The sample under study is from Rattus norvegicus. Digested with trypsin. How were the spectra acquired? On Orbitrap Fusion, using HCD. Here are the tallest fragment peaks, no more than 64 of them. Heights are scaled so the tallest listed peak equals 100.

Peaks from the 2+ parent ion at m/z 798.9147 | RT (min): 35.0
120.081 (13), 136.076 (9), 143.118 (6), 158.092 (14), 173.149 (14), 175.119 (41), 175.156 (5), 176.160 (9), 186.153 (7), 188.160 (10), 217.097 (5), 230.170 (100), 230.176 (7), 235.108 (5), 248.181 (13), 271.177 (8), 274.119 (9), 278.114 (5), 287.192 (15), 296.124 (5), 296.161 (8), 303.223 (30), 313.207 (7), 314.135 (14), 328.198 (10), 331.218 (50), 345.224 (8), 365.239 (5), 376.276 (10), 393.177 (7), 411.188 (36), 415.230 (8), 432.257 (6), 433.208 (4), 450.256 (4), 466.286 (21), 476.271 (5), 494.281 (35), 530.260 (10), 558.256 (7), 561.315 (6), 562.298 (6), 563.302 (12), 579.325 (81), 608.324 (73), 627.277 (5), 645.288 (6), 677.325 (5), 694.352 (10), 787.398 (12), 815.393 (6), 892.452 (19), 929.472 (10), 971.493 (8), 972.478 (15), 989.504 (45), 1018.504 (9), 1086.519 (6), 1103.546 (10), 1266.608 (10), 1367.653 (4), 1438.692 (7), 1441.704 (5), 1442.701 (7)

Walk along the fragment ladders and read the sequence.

In neutral form, the 2+ precursor at m/z 798.9147 has a mass of 1595.815 Da.

y-ion ladder, read starting at the C-terminus, from H2O plus a proton (19.018):
y1 175.119: +156.101 = R
y3 345.224: +170.105 = a gap that could be A + V, or G + L/I
y4 432.257: +87.033 = S
y5 579.325: +147.068 = F
y6 694.352: +115.027 = D
y8 892.452: +198.100 = a gap that could be P + T
y9 989.504: +97.052 = P
y10 1103.546: +114.042 = N
y11 1266.608: +163.062 = Y
Beyond the last y ion, up to the whole peptide (MH+): 330.21 = T with the terminal +229.16

b series | from N-terminus | start H+ (1.007):
b1 331.218: +330.211 = T with the terminal +229.16
b2 494.281: +163.063 = Y
b3 608.324: +114.043 = N
b 1018.504: +410.180 = a stretch that the mass alone does not identify

These singly charged ions give only part of the sequence: (tmt)-TYNP(198.100 Da)DFS(170.105 Da)R.

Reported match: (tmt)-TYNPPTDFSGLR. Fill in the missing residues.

198.100 Da is PT, whose residues add up to 198.100.
170.105 Da is GL, whose residues add up to 170.106.
The peptide's calculated mass is 1595.815 Da.

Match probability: 0.99
Interpreted peaks: 230.170 cleaved tag, 579.325 y5, 608.324 b3, 331.218 b1, 989.504 y9, 175.119 y1, 411.188 internal PPTD, 494.281 b2, 303.223 a1, 466.286 a2, 892.452 y8, 972.478 y9-NH3, 314.135 internal PTD, 158.092 y1-NH3, 120.081 imm. F, 328.198 y3-NH3, 1103.546 y10, 694.352 y6, 1266.608 y11, 1018.504 b7, 136.076 imm. Y, 296.161 internal PPT, 971.493 y9-H2O, 271.177 y2-NH3, 345.224 y3, 415.230 y4-NH3, 558.256 internal PPTDF, 561.315 y5-H2O, 1086.519 y10-NH3, 562.298 y5-NH3, 432.257 y4, 645.288 internal PPTDFS, 296.124 internal PTD-H2O, 476.271 b2-H2O, 217.097 internal FS-H2O, 278.114 internal YN, 235.108 internal FS, 677.325 y6-NH3